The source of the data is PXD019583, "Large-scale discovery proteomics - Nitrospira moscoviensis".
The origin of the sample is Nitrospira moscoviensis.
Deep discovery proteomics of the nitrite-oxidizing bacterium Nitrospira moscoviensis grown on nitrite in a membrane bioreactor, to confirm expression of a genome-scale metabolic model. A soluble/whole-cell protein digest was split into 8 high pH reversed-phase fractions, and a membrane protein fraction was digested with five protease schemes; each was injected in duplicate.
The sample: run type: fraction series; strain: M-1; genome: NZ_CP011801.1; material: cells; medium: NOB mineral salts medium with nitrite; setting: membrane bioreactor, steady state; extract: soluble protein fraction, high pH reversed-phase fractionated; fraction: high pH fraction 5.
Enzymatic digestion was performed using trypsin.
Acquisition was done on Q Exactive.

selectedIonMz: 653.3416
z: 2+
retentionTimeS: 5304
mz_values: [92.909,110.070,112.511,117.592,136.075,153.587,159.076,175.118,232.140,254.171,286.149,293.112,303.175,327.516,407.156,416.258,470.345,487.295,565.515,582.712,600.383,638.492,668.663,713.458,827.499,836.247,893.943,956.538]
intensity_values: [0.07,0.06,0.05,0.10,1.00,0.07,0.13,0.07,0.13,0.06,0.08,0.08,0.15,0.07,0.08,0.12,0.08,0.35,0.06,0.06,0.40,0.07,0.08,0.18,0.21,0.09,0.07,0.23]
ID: DAYENLLALAGR (0.99)
Elemental formula: C57H92N16O19
Matched intensity: 76%
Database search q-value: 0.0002
Neutral mass: 1304.669 Da
Ion assignments: {"imm(Y)": 136.08, "a2": 159.08, "y1": 175.12, "y2": 232.14, "y3-NH3": 286.15, "internal YE": 293.11, "y3": 303.18, "internal YEN": 407.16, "y4": 416.26, "y5": 487.30, "y6": 600.38, "y7": 713.46, "y8": 827.50, "y9": 956.54}